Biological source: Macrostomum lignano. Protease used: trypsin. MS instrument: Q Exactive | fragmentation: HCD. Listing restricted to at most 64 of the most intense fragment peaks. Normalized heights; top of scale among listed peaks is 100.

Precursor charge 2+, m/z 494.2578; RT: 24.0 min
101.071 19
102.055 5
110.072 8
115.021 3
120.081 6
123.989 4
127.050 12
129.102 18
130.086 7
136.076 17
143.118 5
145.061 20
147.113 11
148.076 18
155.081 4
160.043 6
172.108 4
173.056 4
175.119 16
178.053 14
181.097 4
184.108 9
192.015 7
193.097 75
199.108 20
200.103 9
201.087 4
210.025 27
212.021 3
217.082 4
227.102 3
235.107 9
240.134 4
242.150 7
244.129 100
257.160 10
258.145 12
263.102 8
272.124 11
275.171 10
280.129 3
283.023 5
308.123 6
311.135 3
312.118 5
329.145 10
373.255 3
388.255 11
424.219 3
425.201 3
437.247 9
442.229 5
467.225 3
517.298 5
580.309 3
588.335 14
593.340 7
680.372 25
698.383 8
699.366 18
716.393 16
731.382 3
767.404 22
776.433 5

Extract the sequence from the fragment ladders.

The neutral mass of the precursor (m/z 494.2578, 2+) is 986.501 Da.

The y series goes from the C-terminus, and its starting value is water plus a proton (19.018):
y1 147.113: +128.095 = K
y2 275.171: +128.058 = Q
y3 388.255: +113.084 = L/I
y4 517.298: +129.043 = E
y5 588.335: +71.037 = A
y6 716.393: +128.058 = Q
Intact peptide (MH+) less the final y ion: 271.12 = possibly D + R

Series: b; read from: N-terminus; start: a proton (1.007):
b1 173.056: +172.049 = D with the terminal +57.02
b2 272.124: +99.068 = V

The matched peptide is [+57.0215]-DVQAELQK, calculated mass 986.503 Da. Note that the steps do not separate L from I.

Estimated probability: 85%
Other contenders: D[+57.0215]VQAELQK - 5%
Peak annotations under the best match: 101.07 = Imm-Q, 102.06 = Imm-E, 129.10 = y1-H2O, 130.09 = y1-NH3, 145.06 = a1, 147.11 = y1, 173.06 = b1, 244.13 = a2, 257.16 = y2-H2O, 258.15 = y2-NH3, 272.12 = b2, 275.17 = y2, 311.14 = int. QAE-H2O, 329.15 = int. QAE, 388.26 = y3, 442.23 = int. QAEL, 517.30 = y4, 588.34 = y5, 698.38 = y6-H2O, 699.37 = y6-NH3, 716.39 = y6